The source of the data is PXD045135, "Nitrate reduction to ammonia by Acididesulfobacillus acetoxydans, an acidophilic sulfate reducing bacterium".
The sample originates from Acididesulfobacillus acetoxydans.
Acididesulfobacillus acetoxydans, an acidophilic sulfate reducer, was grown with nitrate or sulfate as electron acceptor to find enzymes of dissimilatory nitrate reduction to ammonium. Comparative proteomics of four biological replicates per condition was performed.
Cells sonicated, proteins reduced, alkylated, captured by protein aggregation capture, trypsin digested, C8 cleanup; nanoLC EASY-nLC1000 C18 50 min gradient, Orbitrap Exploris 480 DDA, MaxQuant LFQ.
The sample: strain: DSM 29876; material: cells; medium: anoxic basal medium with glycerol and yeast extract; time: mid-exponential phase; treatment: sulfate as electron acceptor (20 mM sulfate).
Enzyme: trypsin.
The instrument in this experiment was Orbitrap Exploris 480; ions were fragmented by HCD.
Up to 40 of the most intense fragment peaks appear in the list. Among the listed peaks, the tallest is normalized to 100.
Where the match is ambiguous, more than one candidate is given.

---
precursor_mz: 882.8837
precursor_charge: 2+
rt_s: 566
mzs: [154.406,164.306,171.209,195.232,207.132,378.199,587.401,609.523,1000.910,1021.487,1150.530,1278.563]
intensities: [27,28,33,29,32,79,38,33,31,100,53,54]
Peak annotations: 378.199 y4, 1021.487 y11, 1150.530 y12, 1278.563 y14
Shortlist:
1. AGGGEDGAEGEESGAISGSK: 0.60
Neutral mass: 1763.753 Da